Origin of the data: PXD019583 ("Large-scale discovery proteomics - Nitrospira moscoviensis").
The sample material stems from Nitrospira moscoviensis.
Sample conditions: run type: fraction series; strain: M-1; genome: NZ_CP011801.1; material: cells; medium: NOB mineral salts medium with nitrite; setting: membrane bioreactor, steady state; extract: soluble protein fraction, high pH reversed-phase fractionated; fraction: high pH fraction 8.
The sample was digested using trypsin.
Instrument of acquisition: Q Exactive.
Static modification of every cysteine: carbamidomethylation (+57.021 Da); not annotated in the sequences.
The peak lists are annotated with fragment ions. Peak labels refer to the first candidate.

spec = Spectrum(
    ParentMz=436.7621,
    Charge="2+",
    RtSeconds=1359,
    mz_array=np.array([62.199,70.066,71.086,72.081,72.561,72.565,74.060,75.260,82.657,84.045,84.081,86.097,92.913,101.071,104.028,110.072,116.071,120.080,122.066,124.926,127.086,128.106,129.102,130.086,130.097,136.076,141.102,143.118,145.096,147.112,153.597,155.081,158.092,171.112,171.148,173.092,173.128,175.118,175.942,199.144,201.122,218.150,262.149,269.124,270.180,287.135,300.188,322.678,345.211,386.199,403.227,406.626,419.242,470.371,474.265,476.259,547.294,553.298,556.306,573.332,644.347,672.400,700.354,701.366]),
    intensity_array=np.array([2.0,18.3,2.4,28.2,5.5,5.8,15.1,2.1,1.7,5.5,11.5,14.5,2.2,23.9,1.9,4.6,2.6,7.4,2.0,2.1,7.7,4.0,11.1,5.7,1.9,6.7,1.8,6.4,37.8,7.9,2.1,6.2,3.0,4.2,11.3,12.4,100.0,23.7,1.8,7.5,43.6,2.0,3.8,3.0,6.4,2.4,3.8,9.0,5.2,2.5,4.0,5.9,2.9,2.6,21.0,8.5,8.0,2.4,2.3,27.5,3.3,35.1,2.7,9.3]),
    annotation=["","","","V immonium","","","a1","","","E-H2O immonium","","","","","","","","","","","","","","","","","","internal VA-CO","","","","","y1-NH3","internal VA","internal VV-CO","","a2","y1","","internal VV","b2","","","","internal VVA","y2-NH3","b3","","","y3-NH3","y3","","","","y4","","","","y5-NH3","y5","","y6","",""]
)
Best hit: TVVVAVER
Estimated confidence: 99%
Modified residues: none | Elemental formula: C38H69N11O12 | Error: -3.5 ppm | Matched intensity: 55% | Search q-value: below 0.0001 | Protein match: Small ribosomal subunit protein uS17 (rpsQ, A0A0K2G9L5) | Position in protein: 22-29 | Taxon: Nitrospira moscoviensis | Measured neutral mass: 871.510 Da | Order not shown by the fragments: T1-V2, V6-E7
Another precursor seems to contribute: TAGPAGPFR/2 at m/z 437.23, with 173.092 (b2), 476.259 (y4), 547.294 (y5), 644.347 (y6), 701.366 (y7)